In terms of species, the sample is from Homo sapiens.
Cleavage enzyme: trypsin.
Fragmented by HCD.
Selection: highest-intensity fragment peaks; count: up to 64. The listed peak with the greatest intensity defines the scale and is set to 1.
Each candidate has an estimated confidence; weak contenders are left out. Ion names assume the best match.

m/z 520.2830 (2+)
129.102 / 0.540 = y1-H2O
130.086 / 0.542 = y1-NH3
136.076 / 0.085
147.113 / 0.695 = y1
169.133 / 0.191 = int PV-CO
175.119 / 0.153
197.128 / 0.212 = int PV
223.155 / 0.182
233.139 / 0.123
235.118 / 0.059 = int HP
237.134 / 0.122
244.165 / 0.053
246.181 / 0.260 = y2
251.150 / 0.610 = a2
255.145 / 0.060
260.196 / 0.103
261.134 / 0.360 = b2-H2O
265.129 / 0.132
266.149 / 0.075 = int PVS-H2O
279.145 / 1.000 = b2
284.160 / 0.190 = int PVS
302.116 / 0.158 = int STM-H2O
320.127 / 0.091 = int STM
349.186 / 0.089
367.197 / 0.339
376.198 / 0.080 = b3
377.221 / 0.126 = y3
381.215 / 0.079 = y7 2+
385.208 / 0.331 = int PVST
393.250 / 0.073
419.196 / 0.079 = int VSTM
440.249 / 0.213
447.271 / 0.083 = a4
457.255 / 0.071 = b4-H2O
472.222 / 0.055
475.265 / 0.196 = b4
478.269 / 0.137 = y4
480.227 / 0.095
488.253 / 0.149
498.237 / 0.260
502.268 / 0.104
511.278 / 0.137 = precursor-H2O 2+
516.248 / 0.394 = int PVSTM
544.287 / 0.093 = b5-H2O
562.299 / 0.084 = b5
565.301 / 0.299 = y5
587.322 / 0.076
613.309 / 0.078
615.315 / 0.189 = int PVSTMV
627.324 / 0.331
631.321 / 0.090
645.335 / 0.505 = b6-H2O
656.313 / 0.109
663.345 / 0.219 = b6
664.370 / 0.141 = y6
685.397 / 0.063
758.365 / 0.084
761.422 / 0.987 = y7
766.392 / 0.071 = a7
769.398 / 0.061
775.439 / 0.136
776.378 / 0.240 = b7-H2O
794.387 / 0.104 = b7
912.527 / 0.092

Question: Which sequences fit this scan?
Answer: [Acetyl]-VHPVSTMVK (99%)

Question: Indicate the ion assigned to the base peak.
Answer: The peak at m/z 279.145 is b2: the first 2 residues (VH), charge 1+.

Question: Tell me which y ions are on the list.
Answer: y1, y2, y3, y4, y5, y6 and y7.

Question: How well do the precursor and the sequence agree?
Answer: Referenced to the computed m/z of 520.2839, the error is -1.7 ppm.